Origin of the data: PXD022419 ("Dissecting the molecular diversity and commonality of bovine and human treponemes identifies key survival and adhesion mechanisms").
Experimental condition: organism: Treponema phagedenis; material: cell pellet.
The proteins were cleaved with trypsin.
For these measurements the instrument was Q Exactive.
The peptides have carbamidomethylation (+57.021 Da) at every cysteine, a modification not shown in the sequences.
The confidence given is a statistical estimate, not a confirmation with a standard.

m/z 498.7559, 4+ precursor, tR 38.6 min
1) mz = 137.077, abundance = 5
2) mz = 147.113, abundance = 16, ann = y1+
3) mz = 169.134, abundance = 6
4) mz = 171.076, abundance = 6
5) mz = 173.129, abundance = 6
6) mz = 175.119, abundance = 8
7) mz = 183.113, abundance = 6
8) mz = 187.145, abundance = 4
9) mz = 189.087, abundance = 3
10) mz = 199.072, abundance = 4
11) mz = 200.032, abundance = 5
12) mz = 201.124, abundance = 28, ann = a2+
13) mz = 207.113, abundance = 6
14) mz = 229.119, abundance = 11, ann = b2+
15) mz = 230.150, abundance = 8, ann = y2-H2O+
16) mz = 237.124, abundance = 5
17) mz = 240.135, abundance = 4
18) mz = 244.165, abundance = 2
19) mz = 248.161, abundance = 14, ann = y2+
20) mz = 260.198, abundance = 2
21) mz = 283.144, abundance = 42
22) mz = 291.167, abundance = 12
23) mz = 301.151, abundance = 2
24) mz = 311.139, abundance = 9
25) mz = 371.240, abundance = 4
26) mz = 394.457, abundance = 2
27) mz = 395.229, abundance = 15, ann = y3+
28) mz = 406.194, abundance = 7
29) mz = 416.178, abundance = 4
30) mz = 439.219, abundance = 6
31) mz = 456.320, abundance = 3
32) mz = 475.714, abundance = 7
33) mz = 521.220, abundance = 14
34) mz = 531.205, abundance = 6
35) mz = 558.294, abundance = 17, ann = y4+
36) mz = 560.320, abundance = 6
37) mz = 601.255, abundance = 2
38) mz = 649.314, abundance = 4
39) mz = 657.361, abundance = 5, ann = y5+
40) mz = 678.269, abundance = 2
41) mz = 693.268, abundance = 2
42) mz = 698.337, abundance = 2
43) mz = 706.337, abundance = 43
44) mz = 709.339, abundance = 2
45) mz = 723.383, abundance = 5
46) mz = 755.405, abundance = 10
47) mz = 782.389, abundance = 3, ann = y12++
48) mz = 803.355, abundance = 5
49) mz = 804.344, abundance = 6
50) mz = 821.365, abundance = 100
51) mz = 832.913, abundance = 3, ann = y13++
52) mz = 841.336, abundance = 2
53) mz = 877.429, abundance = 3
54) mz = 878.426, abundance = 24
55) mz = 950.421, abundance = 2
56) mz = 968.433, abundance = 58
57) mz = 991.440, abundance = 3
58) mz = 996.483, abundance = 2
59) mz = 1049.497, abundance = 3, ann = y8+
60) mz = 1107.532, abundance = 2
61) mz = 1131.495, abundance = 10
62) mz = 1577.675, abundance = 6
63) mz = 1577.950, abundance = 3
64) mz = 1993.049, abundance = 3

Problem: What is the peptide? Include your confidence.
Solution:
1) VEVTKEEKDYNVYFTK (prob. 99%)
Probably co-isolated: ESFYFDGKDDSGK, charge 3, m/z 498.89; its peaks: y3+ 291.17, y4+ 406.19, y5+ 521.22, y6+ 649.31, y7+ 706.34, y8+ 821.37, y9+ 968.43, y10+ 1131.50